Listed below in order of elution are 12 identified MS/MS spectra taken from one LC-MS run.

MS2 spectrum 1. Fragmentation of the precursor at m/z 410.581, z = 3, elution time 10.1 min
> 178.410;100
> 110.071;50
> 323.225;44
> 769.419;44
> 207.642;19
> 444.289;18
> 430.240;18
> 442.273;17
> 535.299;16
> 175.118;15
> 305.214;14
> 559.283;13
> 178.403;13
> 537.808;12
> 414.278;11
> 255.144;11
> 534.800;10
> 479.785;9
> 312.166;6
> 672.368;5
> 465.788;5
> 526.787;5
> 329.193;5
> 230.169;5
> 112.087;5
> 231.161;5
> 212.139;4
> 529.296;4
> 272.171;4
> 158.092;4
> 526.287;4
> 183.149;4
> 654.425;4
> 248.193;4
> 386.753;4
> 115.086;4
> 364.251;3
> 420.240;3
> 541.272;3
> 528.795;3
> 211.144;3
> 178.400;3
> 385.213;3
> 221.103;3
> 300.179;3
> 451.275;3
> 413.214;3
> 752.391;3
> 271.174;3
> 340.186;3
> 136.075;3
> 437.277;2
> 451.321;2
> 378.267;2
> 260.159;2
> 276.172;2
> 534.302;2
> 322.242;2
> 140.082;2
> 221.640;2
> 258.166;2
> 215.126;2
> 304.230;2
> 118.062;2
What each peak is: 175.118 = y1, 272.171 = y2, 329.193 = y3, 430.240 = y4, 559.283 = y5, 672.368 = y6, 769.419 = y7, 385.213 = y7^2+, 231.161 = b1^2+, 451.275 = b5^2+, 479.785 = b6^2+, 158.092 = y1-NH3, 255.144 = y2-NH3, 312.166 = y3-NH3, 413.214 = y4-NH3, 541.272 = y5-H2O, 752.391 = y7-NH3, 271.174 = b2-NH3^2+, 654.425 = b3-NH3, 442.273 = b5-H2O^2+, 340.186 = PLE internal, 112.087 = imm(R-NH3), 305.214 = tag ion
Best candidate: [+304.2071]-RPLETGPR
Estimated probability: 0.99
Runners-up: n/a

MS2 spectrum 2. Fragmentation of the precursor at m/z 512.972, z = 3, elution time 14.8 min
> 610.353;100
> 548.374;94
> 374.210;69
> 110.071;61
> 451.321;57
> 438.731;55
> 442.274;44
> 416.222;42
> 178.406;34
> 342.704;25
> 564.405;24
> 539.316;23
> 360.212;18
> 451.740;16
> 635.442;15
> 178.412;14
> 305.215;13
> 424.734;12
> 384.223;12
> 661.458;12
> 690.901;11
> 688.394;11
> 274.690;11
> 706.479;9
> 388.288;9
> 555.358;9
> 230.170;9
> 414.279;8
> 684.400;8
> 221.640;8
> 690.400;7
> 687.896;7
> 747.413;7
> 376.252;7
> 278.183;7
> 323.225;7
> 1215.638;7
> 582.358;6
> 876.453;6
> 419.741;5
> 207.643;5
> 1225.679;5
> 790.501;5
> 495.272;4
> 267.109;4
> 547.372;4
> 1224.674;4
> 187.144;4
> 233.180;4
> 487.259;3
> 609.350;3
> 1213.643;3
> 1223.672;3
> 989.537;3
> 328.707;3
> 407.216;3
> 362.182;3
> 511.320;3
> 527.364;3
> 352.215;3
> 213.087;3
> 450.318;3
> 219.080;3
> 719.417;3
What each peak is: 451.321 = y1, 564.405 = y2, 635.442 = y3, 706.479 = y4, 442.274 = b1, 221.640 = b1^2+, 555.358 = b2, 278.183 = b2^2+, 684.400 = b3, 342.704 = b3^2+, 416.222 = b4^2+, 451.740 = b5^2+, 487.259 = b6^2+, 539.316 = y7-H2O^2+, 407.216 = b4-H2O^2+, 414.279 = a1, 527.364 = a2, 110.071 = imm(H), 305.215 = tag ion
Best candidate: [+304.2071]-HIEM[+15.9949]AALK[+304.2071]
Estimated probability: 0.99
Runners-up: n/a

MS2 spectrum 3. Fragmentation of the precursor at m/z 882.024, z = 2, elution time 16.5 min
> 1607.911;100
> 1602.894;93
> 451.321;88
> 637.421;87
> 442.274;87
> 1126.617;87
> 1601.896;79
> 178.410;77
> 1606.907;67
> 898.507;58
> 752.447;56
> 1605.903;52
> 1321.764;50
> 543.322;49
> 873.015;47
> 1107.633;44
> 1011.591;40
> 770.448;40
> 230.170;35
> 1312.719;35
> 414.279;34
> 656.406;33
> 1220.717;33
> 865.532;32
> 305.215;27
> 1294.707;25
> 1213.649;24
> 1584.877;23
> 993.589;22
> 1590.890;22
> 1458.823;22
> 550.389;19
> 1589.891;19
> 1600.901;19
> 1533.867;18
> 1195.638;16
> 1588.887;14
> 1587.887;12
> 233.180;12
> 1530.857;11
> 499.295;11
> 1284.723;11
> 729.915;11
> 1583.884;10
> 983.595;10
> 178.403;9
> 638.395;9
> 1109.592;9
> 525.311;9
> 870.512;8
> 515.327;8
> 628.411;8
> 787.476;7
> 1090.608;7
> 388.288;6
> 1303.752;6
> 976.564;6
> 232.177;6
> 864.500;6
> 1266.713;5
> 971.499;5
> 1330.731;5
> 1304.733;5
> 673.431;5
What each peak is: 451.321 = y1, 550.389 = y2, 637.421 = y3, 752.447 = y4, 865.532 = y5, 993.589 = y6, 1107.633 = y7, 1220.717 = y8, 1321.764 = y9, 442.274 = b1, 543.322 = b2, 656.406 = b3, 770.448 = b4, 898.507 = b5, 1011.591 = b6, 1126.617 = b7, 1213.649 = b8, 1312.719 = b9, 976.564 = y6-NH3, 1090.608 = y7-NH3, 1303.752 = y9-H2O, 1304.733 = y9-NH3, 525.311 = b2-H2O, 638.395 = b3-H2O, 1109.592 = b7-NH3, 1195.638 = b8-H2O, 1294.707 = b9-H2O, 414.279 = a1, 515.327 = a2, 628.411 = a3, 870.512 = a5, 983.595 = a6, 1284.723 = a9, 873.015 = prec-H2O^2+, 305.215 = tag ion
Best candidate: [+304.2071]-HTLNQIDSVK[+304.2071]
Estimated probability: 0.99
Runners-up: n/a

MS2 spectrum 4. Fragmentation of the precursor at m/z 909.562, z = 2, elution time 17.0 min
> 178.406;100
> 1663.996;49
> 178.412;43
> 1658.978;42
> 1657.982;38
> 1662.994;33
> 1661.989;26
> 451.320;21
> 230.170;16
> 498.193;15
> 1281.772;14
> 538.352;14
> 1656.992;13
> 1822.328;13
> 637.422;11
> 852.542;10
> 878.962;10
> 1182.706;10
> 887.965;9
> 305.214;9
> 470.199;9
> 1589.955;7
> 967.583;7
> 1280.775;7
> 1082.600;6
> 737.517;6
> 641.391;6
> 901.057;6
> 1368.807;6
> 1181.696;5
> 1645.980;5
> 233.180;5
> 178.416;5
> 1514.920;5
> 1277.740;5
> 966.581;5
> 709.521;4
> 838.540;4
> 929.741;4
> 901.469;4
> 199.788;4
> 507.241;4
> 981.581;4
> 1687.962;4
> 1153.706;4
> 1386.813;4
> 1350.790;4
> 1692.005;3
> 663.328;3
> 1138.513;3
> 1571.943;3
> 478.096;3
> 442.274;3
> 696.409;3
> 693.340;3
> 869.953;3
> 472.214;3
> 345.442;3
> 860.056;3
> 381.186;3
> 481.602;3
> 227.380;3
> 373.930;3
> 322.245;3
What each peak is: 451.320 = y1, 538.352 = y2, 637.422 = y3, 966.581 = y6, 737.517 = b1, 852.542 = b2, 981.581 = b3, 1181.696 = b5, 1280.775 = b6, 1350.790 = b7-NH3, 709.521 = a1, 1153.706 = a5, 901.057 = prec-NH3^2+, 305.214 = tag ion
Best candidate: [+304.2071]-K[+304.2071]DESLVSK[+304.2071]
Estimated probability: 0.90
Runners-up: n/a

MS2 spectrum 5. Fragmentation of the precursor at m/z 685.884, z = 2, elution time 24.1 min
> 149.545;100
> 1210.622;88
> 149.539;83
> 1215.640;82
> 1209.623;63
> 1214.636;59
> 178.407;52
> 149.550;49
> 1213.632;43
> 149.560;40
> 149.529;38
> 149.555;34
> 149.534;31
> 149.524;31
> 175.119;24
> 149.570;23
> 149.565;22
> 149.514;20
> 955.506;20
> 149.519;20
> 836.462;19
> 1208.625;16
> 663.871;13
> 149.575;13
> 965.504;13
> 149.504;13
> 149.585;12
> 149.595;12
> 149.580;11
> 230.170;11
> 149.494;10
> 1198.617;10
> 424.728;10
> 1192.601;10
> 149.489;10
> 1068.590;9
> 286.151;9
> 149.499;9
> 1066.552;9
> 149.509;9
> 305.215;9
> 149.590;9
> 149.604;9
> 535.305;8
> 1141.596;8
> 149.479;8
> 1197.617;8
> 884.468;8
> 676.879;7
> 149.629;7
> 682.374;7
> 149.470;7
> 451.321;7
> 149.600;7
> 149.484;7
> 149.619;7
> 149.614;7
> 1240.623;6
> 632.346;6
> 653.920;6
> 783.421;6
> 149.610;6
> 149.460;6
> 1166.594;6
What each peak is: 175.119 = y1, 836.462 = y7, 965.504 = y8, 535.305 = b2, 682.374 = b3, 783.421 = b4, 884.468 = b5, 955.506 = b6, 1068.590 = b7, 286.151 = y2-NH3, 676.879 = prec-H2O^2+, 305.215 = tag ion
Best candidate: [+304.2071]-TEFTTALQR
Estimated probability: 0.90
Runners-up: n/a

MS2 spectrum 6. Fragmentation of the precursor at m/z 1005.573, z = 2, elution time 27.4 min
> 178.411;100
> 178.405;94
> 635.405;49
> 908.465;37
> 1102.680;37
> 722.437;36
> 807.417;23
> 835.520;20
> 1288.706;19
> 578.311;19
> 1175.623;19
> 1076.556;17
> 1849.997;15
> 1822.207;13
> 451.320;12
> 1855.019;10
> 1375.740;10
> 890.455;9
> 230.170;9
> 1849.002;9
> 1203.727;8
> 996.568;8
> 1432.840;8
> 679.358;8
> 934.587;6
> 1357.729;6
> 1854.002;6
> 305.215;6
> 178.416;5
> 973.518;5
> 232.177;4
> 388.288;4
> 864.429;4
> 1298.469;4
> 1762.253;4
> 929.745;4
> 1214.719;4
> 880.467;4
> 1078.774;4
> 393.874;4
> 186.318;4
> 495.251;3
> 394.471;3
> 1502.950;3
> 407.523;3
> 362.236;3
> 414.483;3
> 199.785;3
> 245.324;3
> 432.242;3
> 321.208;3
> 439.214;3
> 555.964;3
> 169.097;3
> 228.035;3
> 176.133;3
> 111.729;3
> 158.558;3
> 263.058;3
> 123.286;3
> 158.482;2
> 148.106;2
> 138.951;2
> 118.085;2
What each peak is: 451.320 = y1, 635.405 = y3, 722.437 = y4, 835.520 = y5, 934.587 = y6, 1102.680 = y8, 1203.727 = y9, 1432.840 = y11, 362.236 = b1, 578.311 = b3, 679.358 = b4, 807.417 = b5, 908.465 = b6, 1076.556 = b8, 1175.623 = b9, 1288.706 = b10, 1375.740 = b11, 890.455 = b6-H2O, 1357.729 = b11-H2O, 880.467 = a6, 996.568 = prec-H2O^2+, 169.097 = PA internal, 305.215 = tag ion
Best candidate: [+304.2071]-GTDTQTPAVLSPSK[+304.2071]
Estimated probability: 0.99
Runners-up: n/a

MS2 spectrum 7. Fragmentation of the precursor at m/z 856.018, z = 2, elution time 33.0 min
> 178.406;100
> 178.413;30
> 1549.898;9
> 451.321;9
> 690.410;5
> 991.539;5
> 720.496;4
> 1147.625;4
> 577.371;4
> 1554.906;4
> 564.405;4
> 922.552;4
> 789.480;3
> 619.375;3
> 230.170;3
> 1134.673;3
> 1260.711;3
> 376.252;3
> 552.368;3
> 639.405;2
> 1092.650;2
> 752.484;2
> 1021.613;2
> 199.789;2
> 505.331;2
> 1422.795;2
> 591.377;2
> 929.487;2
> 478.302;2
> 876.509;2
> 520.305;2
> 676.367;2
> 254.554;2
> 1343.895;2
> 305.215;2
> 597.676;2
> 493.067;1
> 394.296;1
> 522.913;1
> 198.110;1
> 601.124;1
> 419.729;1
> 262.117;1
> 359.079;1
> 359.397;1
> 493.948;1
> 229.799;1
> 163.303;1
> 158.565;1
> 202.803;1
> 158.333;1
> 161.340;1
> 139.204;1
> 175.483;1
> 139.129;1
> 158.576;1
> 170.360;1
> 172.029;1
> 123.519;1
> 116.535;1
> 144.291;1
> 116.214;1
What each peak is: 451.321 = y1, 564.405 = y2, 720.496 = y4, 922.552 = y6, 1021.613 = y7, 1092.650 = y8, 376.252 = b1, 520.305 = b3, 619.375 = b4, 690.410 = b5, 789.480 = b6, 876.509 = b7, 991.539 = b8, 1147.625 = b10, 1260.711 = b11, 591.377 = a4, 305.215 = tag ion
Best candidate: [+304.2071]-ASGVAVSDGVIK[+304.2071]
Estimated probability: 0.99
Runners-up: n/a

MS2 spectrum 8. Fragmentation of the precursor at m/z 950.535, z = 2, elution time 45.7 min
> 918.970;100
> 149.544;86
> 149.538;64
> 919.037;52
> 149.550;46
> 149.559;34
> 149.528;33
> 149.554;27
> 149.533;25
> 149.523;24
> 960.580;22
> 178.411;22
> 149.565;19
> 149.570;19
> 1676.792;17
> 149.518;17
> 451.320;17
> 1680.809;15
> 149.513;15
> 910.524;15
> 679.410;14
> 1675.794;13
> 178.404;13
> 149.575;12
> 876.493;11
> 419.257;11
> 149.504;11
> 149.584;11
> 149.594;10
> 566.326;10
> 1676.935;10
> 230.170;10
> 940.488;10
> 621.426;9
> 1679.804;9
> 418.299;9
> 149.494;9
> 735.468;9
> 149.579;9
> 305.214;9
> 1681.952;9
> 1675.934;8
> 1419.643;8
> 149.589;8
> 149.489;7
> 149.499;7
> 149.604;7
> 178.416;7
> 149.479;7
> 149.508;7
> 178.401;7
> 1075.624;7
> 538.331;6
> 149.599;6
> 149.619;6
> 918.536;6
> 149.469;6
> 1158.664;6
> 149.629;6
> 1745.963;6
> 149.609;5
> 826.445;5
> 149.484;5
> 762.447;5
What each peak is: 451.320 = y1, 621.426 = y3, 735.468 = y4, 960.580 = y6, 419.257 = b1, 566.326 = b2, 679.410 = b3, 826.445 = b4, 940.488 = b5, 762.447 = b4-CH4SO, 876.493 = b5-CH4SO, 538.331 = a2, 918.536 = prec-CH4SO^2+, 305.214 = tag ion
Best candidate: [+304.2071]-NFLM[+15.9949]NPQNGLK[+304.2071]
Estimated probability: 0.90
Runners-up: n/a

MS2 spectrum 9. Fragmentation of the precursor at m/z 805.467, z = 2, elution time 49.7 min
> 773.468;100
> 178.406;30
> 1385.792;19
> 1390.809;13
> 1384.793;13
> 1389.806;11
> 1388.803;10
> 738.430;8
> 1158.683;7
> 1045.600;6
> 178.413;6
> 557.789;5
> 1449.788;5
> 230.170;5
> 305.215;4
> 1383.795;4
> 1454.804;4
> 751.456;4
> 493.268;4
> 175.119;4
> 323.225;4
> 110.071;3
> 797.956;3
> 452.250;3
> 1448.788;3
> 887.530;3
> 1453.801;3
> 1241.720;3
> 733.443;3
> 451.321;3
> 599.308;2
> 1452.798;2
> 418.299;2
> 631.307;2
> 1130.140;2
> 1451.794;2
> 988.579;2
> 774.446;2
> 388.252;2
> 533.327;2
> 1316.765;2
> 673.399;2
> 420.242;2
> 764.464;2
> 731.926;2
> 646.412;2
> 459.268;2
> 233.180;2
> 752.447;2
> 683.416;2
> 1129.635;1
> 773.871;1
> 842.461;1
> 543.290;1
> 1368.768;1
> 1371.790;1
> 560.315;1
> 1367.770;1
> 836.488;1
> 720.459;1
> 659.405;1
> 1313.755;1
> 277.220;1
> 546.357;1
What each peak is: 175.119 = y1, 459.268 = y4, 560.315 = y5, 673.399 = y6, 774.446 = y7, 887.530 = y8, 988.579 = y9, 1045.600 = y10, 1158.683 = y11, 452.250 = b1, 836.488 = b5, 543.290 = y5-NH3, 659.405 = b4-CH4SO, 773.468 = prec-CH4SO^2+, 305.215 = tag ion
Best candidate: [+304.2071]-M[+15.9949]LGTITITVGQR
Estimated probability: 0.90
Runners-up: n/a

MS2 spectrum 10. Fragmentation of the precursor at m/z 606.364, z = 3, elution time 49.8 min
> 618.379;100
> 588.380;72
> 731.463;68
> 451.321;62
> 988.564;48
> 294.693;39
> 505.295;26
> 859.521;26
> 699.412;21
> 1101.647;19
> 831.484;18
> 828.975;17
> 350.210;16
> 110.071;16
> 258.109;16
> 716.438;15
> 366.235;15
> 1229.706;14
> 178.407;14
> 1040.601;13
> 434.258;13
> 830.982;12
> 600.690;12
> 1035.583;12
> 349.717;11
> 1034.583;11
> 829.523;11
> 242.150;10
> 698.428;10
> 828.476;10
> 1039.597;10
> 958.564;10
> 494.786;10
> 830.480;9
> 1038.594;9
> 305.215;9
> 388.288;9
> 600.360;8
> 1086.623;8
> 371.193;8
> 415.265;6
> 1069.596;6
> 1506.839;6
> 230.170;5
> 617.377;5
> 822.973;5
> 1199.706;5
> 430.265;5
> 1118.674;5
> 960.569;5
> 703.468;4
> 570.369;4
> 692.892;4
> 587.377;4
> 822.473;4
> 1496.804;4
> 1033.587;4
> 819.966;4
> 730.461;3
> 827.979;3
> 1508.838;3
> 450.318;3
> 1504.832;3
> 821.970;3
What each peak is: 451.321 = y1, 588.380 = y2, 294.693 = y2^2+, 716.438 = y3, 829.523 = y4, 415.265 = y4^2+, 958.564 = y5, 1086.623 = y6, 1199.706 = y7, 600.360 = y7^2+, 434.258 = b1, 505.295 = b2, 618.379 = b3, 731.463 = b4, 859.521 = b5, 988.564 = b6, 1101.647 = b7, 1229.706 = b8, 570.369 = y2-H2O, 698.428 = y3-H2O, 699.412 = y3-NH3, 350.210 = y3-NH3^2+, 1069.596 = y6-NH3, 703.468 = a4, 960.569 = a6, 600.690 = prec-NH3^3+, 242.150 = IQ internal, 258.109 = QE internal, 371.193 = IQE internal, 110.071 = imm(H), 305.215 = tag ion
Best candidate: [+304.2071]-EALIQELQHK[+304.2071]
Estimated probability: 0.99
Runners-up: n/a

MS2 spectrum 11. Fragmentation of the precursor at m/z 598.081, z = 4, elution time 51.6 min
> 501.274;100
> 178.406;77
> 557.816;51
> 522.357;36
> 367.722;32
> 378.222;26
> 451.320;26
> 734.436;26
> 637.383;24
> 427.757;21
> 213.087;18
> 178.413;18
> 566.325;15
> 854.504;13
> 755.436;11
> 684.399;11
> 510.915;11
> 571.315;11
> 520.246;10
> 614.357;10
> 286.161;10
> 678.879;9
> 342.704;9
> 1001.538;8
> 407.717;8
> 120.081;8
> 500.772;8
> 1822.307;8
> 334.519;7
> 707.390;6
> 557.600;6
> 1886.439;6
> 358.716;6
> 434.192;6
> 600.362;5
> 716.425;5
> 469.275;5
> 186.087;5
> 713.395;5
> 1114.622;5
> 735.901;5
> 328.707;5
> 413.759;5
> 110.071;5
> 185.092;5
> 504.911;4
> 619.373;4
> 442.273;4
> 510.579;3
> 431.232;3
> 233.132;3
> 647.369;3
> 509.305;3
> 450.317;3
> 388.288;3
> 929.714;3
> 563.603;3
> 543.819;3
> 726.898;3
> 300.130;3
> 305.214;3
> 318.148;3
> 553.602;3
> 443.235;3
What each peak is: 451.320 = y1, 522.357 = y2, 637.383 = y3, 734.436 = y4, 367.722 = y4^2+, 442.273 = b1, 571.315 = b2, 286.161 = b2^2+, 684.399 = b3, 342.704 = b3^2+, 755.436 = b4, 378.222 = b4^2+, 854.504 = b5, 427.757 = b5^2+, 1001.538 = b6, 501.274 = b6^2+, 1114.622 = b7, 557.816 = b7^2+, 614.357 = b8^2+, 678.879 = b9^2+, 707.390 = b10^2+, 735.901 = b11^2+, 619.373 = y3-H2O, 716.425 = y4-H2O, 358.716 = y4-H2O^2+, 726.898 = b11-H2O^2+, 185.092 = PD-CO internal, 186.087 = AN internal, 213.087 = PD internal, 300.130 = GGAN internal, 318.148 = AVM[+15.9949] internal, 431.232 = IAVM[+15.9949] internal, 110.071 = imm(H), 305.214 = tag ion
Best candidate: [+304.2071]-HEIAVM[+15.9949]LLEGGANPDAK[+304.2071]
Estimated probability: 0.99
Runners-up: n/a

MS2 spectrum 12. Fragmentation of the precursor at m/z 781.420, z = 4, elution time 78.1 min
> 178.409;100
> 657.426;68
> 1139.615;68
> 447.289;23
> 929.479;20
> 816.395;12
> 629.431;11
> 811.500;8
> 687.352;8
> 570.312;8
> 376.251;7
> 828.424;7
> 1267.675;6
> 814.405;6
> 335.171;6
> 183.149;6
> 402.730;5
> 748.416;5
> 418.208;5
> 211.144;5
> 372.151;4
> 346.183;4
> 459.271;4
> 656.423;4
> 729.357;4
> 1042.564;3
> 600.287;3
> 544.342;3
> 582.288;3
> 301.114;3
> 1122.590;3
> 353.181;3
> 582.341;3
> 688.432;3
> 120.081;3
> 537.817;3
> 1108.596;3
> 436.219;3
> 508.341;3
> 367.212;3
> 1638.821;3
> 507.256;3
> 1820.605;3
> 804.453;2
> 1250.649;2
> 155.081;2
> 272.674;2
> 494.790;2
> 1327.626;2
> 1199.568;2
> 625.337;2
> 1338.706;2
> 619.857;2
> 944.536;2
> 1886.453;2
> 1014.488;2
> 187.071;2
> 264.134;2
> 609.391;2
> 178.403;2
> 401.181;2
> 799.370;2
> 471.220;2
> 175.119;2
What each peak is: 175.119 = y1, 346.183 = y3, 459.271 = y4, 687.352 = y6, 816.395 = y7, 929.479 = y8, 1042.564 = y9, 1139.615 = y10, 570.312 = y10^2+, 1267.675 = y11, 1338.706 = y12, 1638.821 = y15, 376.251 = b1, 447.289 = b2, 544.342 = b3, 657.426 = b4, 811.500 = b6, 799.370 = y7-NH3, 1122.590 = y10-NH3, 1250.649 = y11-NH3, 625.337 = y11-H2O^2+, 629.431 = a4, 155.081 = PG internal, 183.149 = PL-CO internal, 187.071 = GE internal, 211.144 = PL internal, 301.114 = GEN internal, 353.181 = PGPT internal, 372.151 = GENA internal, 471.220 = LENN internal, 120.081 = imm(F)
Best candidate: [+304.2071]-AAPLPGPTTAGFVGENAQPILENNIGNR
Estimated probability: 0.99
Runners-up: n/a

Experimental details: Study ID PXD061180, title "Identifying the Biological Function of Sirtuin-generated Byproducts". Material from Homo sapiens was analysed. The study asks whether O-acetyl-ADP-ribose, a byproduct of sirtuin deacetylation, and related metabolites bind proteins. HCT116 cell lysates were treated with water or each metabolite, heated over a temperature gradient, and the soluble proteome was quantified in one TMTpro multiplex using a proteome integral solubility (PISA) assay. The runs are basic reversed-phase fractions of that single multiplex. Recorded for this sample: strain: HCT116; material: cell lysate; extract: soluble fraction after 48-58 °C heat gradient; multiplexed treatments: water control, O-acetyl-ADP-ribose, ADP-ribose, nicotinamide, NAD, AMP (1 mM each). Digestion was done with trypsin. The peptide ions were fragmented by HCD; the mass spectrometer was Orbitrap Fusion Lumos.